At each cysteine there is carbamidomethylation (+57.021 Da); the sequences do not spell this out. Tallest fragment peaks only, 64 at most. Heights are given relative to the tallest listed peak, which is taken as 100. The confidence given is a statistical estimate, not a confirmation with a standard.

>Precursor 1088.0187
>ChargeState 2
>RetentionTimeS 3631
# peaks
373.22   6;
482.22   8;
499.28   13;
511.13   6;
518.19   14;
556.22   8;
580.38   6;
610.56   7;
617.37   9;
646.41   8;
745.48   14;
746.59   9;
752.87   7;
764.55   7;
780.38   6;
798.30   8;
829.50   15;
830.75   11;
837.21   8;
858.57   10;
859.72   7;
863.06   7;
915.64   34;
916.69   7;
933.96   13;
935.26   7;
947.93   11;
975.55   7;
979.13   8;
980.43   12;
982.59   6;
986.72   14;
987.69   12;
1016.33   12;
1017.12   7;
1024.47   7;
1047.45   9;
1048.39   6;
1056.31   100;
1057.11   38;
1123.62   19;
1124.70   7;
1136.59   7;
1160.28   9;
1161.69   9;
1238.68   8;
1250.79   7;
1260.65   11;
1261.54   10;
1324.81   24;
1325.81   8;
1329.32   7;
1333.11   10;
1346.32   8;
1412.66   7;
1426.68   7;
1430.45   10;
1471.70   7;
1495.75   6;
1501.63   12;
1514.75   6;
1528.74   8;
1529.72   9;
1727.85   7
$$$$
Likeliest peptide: [+42.0106]-SSWDVSM[+15.9949]SNHAGLVFNPIR
Confidence: 0.99
Modifications: acetylation on the N-terminus and oxidation on M7; Error: +0.6 ppm; Intensity explained: 41%; Bond coverage: 12 of 18; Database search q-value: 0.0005
Marked peaks:
482.22,y4-NH3
499.28,y4
518.19,b4
617.37,b5
646.41,y5
745.48,y6
829.50,y15(2+)
858.57,y7
859.72,y7+i
915.64,y8
916.69,y8+i
980.43,y17(2+)
986.72,y9
1024.47,a9
1123.62,y10
1124.70,y10+i
1260.65,b11
1261.54,b11+i
1324.81,y12
1325.81,y12+i
1412.66,b13-H2O
1430.45,b13
1471.70,y13
1501.63,a14
1529.72,b14

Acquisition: The specimen is from Trypanosoma cruzi Dm28c. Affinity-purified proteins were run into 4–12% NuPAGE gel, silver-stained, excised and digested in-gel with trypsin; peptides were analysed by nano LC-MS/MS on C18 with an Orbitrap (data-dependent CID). Sample conditions: strain: Dm28c; genotype: wild type. The proteins underwent trypsin digestion. Analysis was carried out on LTQ Orbitrap XL ETD. Fragments were measured at unit resolution, so match them within 0.5 m/z.